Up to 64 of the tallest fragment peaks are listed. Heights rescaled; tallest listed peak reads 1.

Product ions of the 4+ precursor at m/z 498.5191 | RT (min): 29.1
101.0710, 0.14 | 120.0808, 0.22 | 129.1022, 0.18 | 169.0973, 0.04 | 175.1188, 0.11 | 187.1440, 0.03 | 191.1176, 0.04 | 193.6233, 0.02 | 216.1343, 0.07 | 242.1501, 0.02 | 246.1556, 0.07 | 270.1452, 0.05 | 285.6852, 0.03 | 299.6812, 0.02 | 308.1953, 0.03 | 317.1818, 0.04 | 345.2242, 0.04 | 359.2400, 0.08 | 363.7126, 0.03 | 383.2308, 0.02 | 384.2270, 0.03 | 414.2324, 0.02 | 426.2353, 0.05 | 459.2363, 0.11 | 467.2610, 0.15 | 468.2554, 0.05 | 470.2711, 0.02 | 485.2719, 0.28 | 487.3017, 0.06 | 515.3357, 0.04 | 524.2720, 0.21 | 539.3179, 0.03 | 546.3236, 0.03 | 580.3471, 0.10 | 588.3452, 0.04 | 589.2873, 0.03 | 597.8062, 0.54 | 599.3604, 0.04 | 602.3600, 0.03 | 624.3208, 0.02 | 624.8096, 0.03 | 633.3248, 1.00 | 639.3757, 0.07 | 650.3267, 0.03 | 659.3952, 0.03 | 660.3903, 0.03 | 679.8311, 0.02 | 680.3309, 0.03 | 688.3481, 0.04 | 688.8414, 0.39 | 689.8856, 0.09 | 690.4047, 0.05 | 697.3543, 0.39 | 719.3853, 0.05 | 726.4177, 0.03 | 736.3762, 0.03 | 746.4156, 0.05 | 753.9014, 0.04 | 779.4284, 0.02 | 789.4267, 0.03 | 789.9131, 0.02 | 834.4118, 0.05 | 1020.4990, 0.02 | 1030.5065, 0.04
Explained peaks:
175.12	y1+
246.16	y2+
359.24	y3+
487.30	y4+
588.35	y5+
719.39	y6+
834.41	y7+
524.27	y9++
597.81	y10++
633.32	y11++
697.35	y12++
753.90	y13++
216.13	b2+
317.18	b3+
414.23	b4+
485.27	b5+
299.68	b6++
726.42	b7+
363.71	b7++
470.27	y4-NH3+
1030.51	y9-NH3+
589.29	y10-NH3++
624.32	y11-H2O++
624.81	y11-NH3++
688.35	y12-H2O++
688.84	y12-NH3++
467.26	b5-H2O+
580.35	b6-H2O+
169.10	int. PA
242.15	int. LQ
270.15	int. TPA
383.23	int. TPAL
384.23	int. ALQA
101.07	imm. Q
120.08	imm. F
Best hit: SKTPALQAFGRDMTQLAR (99%)
Mods: none
Chemical formula: C85H143N27O26S
Theoretical neutral mass: 1990.0418 Da
Explained intensity: 78%
Cleavages seen: 15 of 17
Source protein: ATPase AAA-2 domain protein (Amuc_0059, B2ULB6)
Residues: 187-204
Species: Akkermansia muciniphila
Observed mass: 1990.047 Da
Order not fixed by the main ion series: S1-K2, G10-R11

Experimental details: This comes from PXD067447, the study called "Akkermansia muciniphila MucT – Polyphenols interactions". The sample material stems from Akkermansia muciniphila ATCC BAA-835. The sample: strain: MucT (ATCC BAA-835); material: cells; medium: basal medium; treatment: vehicle control; time: 21 h. The sample was digested using trypsin. MS2 spectra: HCD, acquired on Orbitrap Exploris 480.